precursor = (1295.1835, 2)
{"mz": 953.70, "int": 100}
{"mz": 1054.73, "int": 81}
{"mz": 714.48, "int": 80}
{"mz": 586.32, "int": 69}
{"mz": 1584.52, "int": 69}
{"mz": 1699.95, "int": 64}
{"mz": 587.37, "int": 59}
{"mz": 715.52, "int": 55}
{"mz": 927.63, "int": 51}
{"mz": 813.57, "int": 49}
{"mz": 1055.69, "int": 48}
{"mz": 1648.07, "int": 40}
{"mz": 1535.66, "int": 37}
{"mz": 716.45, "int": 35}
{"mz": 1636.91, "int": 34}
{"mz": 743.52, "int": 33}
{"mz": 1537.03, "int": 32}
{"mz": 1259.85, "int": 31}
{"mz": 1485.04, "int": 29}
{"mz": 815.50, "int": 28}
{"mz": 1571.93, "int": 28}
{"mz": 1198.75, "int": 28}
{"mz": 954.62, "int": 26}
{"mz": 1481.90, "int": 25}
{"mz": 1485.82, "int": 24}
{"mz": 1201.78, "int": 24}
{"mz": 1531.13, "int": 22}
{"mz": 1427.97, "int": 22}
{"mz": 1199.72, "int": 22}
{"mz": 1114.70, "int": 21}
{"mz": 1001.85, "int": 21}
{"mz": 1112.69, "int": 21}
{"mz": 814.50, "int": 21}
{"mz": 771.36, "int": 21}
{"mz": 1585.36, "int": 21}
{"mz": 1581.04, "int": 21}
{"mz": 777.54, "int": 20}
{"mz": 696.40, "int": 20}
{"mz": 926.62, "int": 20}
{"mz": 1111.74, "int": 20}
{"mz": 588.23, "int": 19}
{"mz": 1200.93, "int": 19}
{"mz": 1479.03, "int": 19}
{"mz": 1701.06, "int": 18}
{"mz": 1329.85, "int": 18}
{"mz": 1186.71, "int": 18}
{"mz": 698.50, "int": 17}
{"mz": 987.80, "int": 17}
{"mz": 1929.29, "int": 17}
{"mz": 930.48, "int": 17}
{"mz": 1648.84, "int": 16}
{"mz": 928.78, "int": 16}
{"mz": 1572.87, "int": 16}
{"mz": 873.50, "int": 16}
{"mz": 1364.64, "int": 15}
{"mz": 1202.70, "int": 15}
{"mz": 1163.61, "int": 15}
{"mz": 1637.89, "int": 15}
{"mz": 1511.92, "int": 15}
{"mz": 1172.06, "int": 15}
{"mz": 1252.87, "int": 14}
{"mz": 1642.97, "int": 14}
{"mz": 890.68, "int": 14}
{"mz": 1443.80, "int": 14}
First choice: SSAFVID[+57.0215]IGASGC[+57.0215]NVTPIIDGIVVK
ID confidence: doubtful, 35%
Runners-up: n/a
Measured neutral mass: 2588.352 Da
Annotated peaks: 714.48 = y13++; 743.52 = y7; 777.54 = b7; 873.50 = b8-NH3; 890.68 = b8; 953.70 = y9; 954.62 = y9 isotope; 1054.73 = y10; 1055.69 = y10 isotope; 1427.97 = y13; 1485.04 = y14; 1535.66 = b15; 1571.93 = y15; 1572.87 = y15 isotope; 1636.91 = b16; 1637.89 = b16 isotope; 1642.97 = y16; 1699.95 = y17; 1701.06 = y17 isotope

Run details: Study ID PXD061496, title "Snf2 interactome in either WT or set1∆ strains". Sample organism: Saccharomyces cerevisiae. Sample details: material: Snf2-GFP affinity purification; extract: GFP nanobody pull-down, in-gel trypsin digest. The sample was digested using trypsin. The instrument used was Orbitrap Fusion. MS2 resolution: low (0.5 m/z tolerance).